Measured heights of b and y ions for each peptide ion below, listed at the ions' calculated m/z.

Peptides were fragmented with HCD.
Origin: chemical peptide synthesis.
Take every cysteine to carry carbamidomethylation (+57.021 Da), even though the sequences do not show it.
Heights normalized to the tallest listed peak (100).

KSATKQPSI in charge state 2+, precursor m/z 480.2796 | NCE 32
132.102 (Intensität 6) (y1) | 216.134 (Intensität 11) (b2) | 219.134 (Intensität 31) (y2) | 287.171 (Intensität 5) (b3) | 316.187 (Intensität 100) (y3) |
322.690 (Intensität 2) (b6^2) | 371.216 (Intensität 9) (b7^2) | 388.219 (Intensität 33) (b4) | 414.732 (Intensität 30) (b8^2) | 444.245 (Intensität 20) (y4) |
572.340 (Intensität 14) (y5) | 644.373 (Intensität 34) (b6) | 673.388 (Intensität 16) (y6) | 741.425 (Intensität 2) (b7) | 744.425 (Intensität 28) (y7) |
828.457 (Intensität 3) (b8) | 831.457 (Intensität 59) (y8)

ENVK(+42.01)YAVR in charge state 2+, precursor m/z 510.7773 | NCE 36
175.119 (Intensität 29) (y1) | 244.093 (Intensität 20) (b2) | 274.187 (Intensität 12) (y2) | 339.700 (Intensität 5) (y5^2) | 343.161 (Intensität 2) (b3) |
345.224 (Intensität 36) (y3) | 389.235 (Intensität 2) (y6^2) | 508.288 (Intensität 100) (y4) | 678.393 (Intensität 74) (y5) | 777.462 (Intensität 29) (y6) |
891.505 (Intensität 3) (y7)

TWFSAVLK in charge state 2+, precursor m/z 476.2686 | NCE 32
147.113 (Intensität 5) (y1) | 260.197 (Intensität 15) (y2) | 288.134 (Intensität 41) (b2) | 359.265 (Intensität 4) (y3) | 425.745 (Intensität 2) (y7^2) |
430.302 (Intensität 4) (y4) | 517.334 (Intensität 17) (y5) | 664.403 (Intensität 100) (y6) | 850.482 (Intensität 7) (y7)

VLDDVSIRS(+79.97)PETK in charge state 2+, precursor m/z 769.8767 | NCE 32
147.113 (Intensität 41) (y1) | 213.160 (Intensität 52) (b2) | 248.160 (Intensität 100) (y2) | 328.187 (Intensität 22) (b3) | 443.214 (Intensität 54) (b4) |
474.256 (Intensität 66) (y4) | 499.239 (Intensität 5) (y8^2) | 542.282 (Intensität 9) (b5) | 548.774 (Intensität 14) (y9^2) | 606.287 (Intensität 17) (y10^2) |
629.314 (Intensität 6) (b6) | 641.254 (Intensität 6) (y5) | 663.800 (Intensität 12) (y11^2) | 720.343 (Intensität 11) (y12^2) | 797.355 (Intensität 15) (y6) |
898.499 (Intensität 13) (b8) | 910.439 (Intensität 9) (y7) | 997.471 (Intensität 23) (y8) | 1065.498 (Intensität 7) (b9) | 1096.540 (Intensität 7) (y9) |
1211.567 (Intensität 24) (y10) | 1291.593 (Intensität 20) (b11) | 1326.594 (Intensität 21) (y11)

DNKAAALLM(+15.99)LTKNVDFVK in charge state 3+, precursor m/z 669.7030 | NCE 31
147.113 (Intensität 23) (y1) | 197.128 (Intensität 3) (y3^2) | 246.181 (Intensität 6) (y2) | 358.172 (Intensität 17) (b3) | 393.250 (Intensität 11) (y3) |
399.229 (Intensität 3) (b8^2) | 429.209 (Intensität 19) (b4) | 500.246 (Intensität 3) (b5) | 508.277 (Intensität 4) (y4) | 605.829 (Intensität 5) (y10^2) |
662.371 (Intensität 9) (y11^2) | 684.367 (Intensität 3) (b7) | 718.913 (Intensität 17) (y12^2) | 721.388 (Intensität 9) (y6) | 750.416 (Intensität 4) (b14^2) |
754.431 (Intensität 23) (y13^2) | 789.950 (Intensität 53) (y14^2) | 797.452 (Intensität 5) (b8) | 825.468 (Intensität 100) (y15^2) | 849.483 (Intensität 8) (y7) |
944.487 (Intensität 4) (b9) | 950.531 (Intensität 11) (y8) | 1063.615 (Intensität 9) (y9) | 1210.650 (Intensität 6) (y10)

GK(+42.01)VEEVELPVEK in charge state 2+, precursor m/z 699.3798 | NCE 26
147.113 (Intensität 3) (y1) | 228.134 (Intensität 100) (b2) | 276.155 (Intensität 6) (y2) | 327.203 (Intensität 40) (b3) | 375.224 (Intensität 1) (y3) |
456.245 (Intensität 10) (b4) | 472.277 (Intensität 66) (y4) | 585.288 (Intensität 5) (b5) | 585.361 (Intensität 17) (y5) | 585.816 (Intensität 2) (y10^2) |
670.869 (Intensität 2) (y11^2) | 684.356 (Intensität 7) (b6) | 714.403 (Intensität 28) (y6) | 813.472 (Intensität 25) (y7) | 926.483 (Intensität 9) (b8) |
942.514 (Intensität 31) (y8) | 1071.557 (Intensität 81) (y9) | 1170.625 (Intensität 66) (y10) | 1251.647 (Intensität 1) (b11)

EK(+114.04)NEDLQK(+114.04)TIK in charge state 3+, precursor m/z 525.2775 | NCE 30
147.113 (Intensität 47) (y1) | 260.197 (Intensität 16) (y2) | 361.245 (Intensität 26) (y3) | 366.224 (Intensität 4) (y5^2) | 372.188 (Intensität 10) (b2) |
422.766 (Intensität 16) (y6^2) | 601.822 (Intensität 6) (y9^2) | 603.382 (Intensität 100) (y4) | 731.441 (Intensität 72) (y5) | 843.384 (Intensität 12) (b6) |
844.525 (Intensität 21) (y6) | 959.552 (Intensität 7) (y7) | 971.443 (Intensität 6) (b7)

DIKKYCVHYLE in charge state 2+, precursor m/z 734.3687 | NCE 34
148.060 (Intensität 30) (y1) | 229.118 (Intensität 19) (b2) | 261.145 (Intensität 40) (y2) | 357.213 (Intensität 4) (b3) | 424.208 (Intensität 9) (y3) |
485.308 (Intensität 9) (b4) | 522.768 (Intensität 100) (b8^2) | 556.266 (Intensität 8) (y8^2) | 561.267 (Intensität 53) (y4) | 604.300 (Intensität 74) (b9^2) |
620.313 (Intensität 36) (y9^2) | 648.372 (Intensität 13) (b5) | 660.335 (Intensität 23) (y5) | 660.842 (Intensität 25) (b10^2) | 676.855 (Intensität 15) (y10^2) |
808.402 (Intensität 9) (b6) | 820.366 (Intensität 15) (y6) | 907.471 (Intensität 9) (b7) | 983.429 (Intensität 30) (y7) | 1044.530 (Intensität 17) (b8) |
1111.524 (Intensität 36) (y8) | 1239.619 (Intensität 9) (y9)

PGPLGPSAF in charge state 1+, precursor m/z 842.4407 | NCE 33
155.081 (Intensität 53) (b2) | 166.086 (Intensität 16) (y1) | 252.134 (Intensität 61) (b3) | 365.218 (Intensität 44) (b4) | 421.208 (Intensität 54) (y4) |
422.240 (Intensität 100) (b5) | 478.230 (Intensität 61) (y5) | 519.293 (Intensität 14) (b6) | 606.325 (Intensität 19) (b7) | 677.362 (Intensität 40) (b8) |
688.366 (Intensität 91) (y7) | 745.388 (Intensität 34) (y8)

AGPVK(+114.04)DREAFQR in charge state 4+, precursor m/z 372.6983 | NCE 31
129.066 (Intensität 23) (b2) | 175.119 (Intensität 20) (y1) | 225.627 (Intensität 2) (y3^2) | 226.119 (Intensität 5) (b3) | 303.178 (Intensität 27) (y2) |
325.187 (Intensität 5) (b4) | 403.717 (Intensität 26) (y6^2) | 421.558 (Intensität 3) (y9^3) | 438.558 (Intensität 2) (b11^3) | 450.246 (Intensität 11) (y3) |
453.909 (Intensität 46) (y10^3) | 461.230 (Intensität 43) (y7^2) | 472.916 (Intensität 4) (y11^3) | 484.251 (Intensität 1) (b8^2) | 521.283 (Intensität 9) (y4) |
582.299 (Intensität 92) (y8^2) | 631.834 (Intensität 100) (y9^2) | 650.326 (Intensität 7) (y5) | 657.333 (Intensität 3) (b11^2) | 680.360 (Intensität 7) (y10^2)